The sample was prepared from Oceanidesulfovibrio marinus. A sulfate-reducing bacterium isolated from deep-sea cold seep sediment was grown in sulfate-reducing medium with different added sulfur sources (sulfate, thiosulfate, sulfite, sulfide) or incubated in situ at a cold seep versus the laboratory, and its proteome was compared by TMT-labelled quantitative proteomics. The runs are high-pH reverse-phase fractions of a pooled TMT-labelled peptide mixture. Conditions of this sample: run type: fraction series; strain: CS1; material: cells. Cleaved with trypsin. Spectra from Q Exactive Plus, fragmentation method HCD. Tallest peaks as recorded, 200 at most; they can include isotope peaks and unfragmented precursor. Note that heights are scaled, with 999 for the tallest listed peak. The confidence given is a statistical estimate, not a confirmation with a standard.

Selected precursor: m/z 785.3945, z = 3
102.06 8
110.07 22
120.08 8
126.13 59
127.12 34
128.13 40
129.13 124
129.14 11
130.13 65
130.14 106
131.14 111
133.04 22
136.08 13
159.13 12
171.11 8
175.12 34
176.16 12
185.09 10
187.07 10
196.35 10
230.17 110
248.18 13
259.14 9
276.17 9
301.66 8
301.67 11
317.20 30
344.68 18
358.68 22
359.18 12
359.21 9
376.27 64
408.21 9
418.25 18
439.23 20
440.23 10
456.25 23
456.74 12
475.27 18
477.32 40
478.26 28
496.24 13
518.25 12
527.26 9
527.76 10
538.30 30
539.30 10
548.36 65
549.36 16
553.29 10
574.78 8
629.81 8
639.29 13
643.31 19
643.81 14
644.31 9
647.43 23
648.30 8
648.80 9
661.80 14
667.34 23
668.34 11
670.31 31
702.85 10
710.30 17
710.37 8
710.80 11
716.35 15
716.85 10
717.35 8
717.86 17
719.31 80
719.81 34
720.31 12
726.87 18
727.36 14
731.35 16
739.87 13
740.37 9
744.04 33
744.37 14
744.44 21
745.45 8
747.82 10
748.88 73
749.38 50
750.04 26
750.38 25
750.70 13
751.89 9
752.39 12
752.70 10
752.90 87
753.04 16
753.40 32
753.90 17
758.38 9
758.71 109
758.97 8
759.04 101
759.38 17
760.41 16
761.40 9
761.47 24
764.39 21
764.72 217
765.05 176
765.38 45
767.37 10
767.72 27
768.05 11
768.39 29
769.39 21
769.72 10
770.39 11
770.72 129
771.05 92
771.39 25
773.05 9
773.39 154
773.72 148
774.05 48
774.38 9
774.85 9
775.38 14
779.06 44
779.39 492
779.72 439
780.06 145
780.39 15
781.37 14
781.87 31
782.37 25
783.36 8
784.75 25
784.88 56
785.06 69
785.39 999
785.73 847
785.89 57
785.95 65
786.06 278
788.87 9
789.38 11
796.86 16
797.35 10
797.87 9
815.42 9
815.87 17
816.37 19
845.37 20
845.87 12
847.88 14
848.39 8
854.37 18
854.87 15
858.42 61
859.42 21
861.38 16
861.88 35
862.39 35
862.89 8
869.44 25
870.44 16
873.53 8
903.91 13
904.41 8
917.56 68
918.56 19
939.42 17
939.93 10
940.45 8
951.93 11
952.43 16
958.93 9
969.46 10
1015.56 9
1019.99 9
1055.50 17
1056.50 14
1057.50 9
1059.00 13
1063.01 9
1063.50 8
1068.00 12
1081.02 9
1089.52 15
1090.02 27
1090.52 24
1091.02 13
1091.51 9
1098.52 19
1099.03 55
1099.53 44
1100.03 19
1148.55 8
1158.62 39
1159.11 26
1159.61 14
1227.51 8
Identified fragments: reporter ion (126.13), reporter ion (127.12), reporter ion (128.13), reporter ion (129.13), reporter ion (129.14), reporter ion (130.13), reporter ion (130.14), reporter ion (131.14), whole tag (230.17), b1 (317.20), y1 (376.27), b2 (418.25), b3 (475.27), y2 (477.32), y8-NH3^2 (527.26), y8-NH3^2 M+1 (527.76), y3 (548.36), y3 M+1 (549.36), y4 (647.43), y14-H2O^2 (739.87), y14-H2O^2 M+1 (740.37), y5-NH3 (744.44), y5-NH3 M+1 (745.45), y14^2 (748.88), y14^2 M+1 (749.38), y5 (761.47), p-H2O^3 (779.39), p-H2O^3 M+1 (779.72), p-H2O^3 M+2 (780.06), p-H2O^3 M+3 (780.39), p^3 (785.39), p^3 M+1 (785.73), p^3 M+2 (786.06), b8 (858.42), b8 M+1 (859.42), y7 (917.56), y7 M+1 (918.56), y19^2 (940.45)
Proposed peptide: [TMT6plex]-STGPGGGDGGALGADGVNVATK[TMT6plex], carrying a calcium ion in place of two protons (+37.947 Da) at an undetermined site
Assignment confidence: weak
Not ruled out: none